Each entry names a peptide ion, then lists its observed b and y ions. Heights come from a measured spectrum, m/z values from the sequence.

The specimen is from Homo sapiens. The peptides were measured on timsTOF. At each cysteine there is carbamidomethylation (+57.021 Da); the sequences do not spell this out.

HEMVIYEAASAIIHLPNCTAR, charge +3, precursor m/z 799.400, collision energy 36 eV
398.149(625) <b3>
484.740(648) <y8^2>
566.261(1000) <b10^2>
718.330(909) <y6>
783.393(602) <b14^2>
839.935(1000) <b15^2>
950.491(727) <y17^2>
968.473(830) <y8>
1076.022(716) <b19^2>

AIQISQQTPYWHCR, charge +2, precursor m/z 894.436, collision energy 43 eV
313.187(1000) <b3>
335.150(746) <y2>
426.271(836) <b4>
472.209(702) <y3>
641.362(440) <b6>
769.420(418) <b7>
821.351(351) <y5>
870.468(575) <b8>
918.404(202) <y6>
1019.452(336) <y7>
1147.510(642) <y8>
1362.601(313) <y10>
1475.685(179) <y11>

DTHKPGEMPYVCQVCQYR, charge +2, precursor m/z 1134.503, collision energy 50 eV
354.141(809) <b3>
482.236(1000) <b4>
579.289(843) <b5>
626.271(865) <y4>
725.340(517) <y5>
765.353(933) <b7>
1013.429(540) <y7>

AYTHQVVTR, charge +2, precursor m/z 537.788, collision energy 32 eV
375.235(937) <y3>
474.303(790) <y4>
601.273(1000) <b5>
602.362(842) <y5>
700.341(558) <b6>
739.421(642) <y6>
840.469(811) <y7>

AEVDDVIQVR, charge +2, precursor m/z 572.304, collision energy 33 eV
402.246(221) <y3>
515.330(464) <y4>
530.209(557) <b5>
614.398(993) <y5>
729.425(1000) <y6>
844.452(807) <y7>
870.420(193) <b8>
943.521(471) <y8>

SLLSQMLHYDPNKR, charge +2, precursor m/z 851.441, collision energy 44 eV
314.207(1000) <b3>
514.310(436) <y4>
529.298(589) <b5>
660.339(368) <b6>
792.400(331) <y6>
929.459(344) <y7>
1042.543(436) <y8>
1073.545(129) <b9>
1173.583(325) <y9>
1188.572(558) <b10>
1388.674(405) <y11>

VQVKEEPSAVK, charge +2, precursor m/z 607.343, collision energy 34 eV
228.134(387) <b2>
317.218(439) <y3>
404.250(342) <y4>
501.303(1000) <y5>
584.340(264) <b5>
630.346(335) <y6>
713.383(484) <b6>
759.388(226) <y7>
887.483(781) <y8>
968.505(129) <b9>
986.552(632) <y9>
1067.573(419) <b10>

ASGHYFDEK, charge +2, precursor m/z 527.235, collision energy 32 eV
276.155(393) <y2>
516.220(673) <b5>
538.251(598) <y4>
663.289(682) <b6>
701.314(1000) <y5>
778.315(1000) <b7>
895.394(710) <y7>
907.358(523) <b8>
982.427(738) <y8>

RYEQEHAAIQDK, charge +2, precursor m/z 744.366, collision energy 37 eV
390.198(983) <y3>
503.282(172) <y4>
574.320(448) <y5>
645.357(914) <y6>
706.315(1000) <b5>
782.416(655) <y7>
843.374(879) <b6>
914.411(689) <b7>
985.449(948) <b8>
1098.533(345) <b9>

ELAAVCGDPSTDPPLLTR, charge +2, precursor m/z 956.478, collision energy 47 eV
276.167(458) <y2>
314.171(582) <b3>
385.208(546) <b4>
389.251(379) <y3>
484.277(269) <b5>
502.335(599) <y4>
599.388(88) <y5>
644.307(141) <b6>
696.440(1000) <y6>
701.329(317) <b7>
811.467(339) <y7>
816.356(463) <b8>
912.515(304) <y8>
999.547(198) <y9>
1096.600(176) <y10>
1101.488(229) <b11>
1211.627(207) <y11>
1216.515(176) <b12>
1268.648(211) <y12>
1428.679(159) <y13>
1527.747(93) <y14>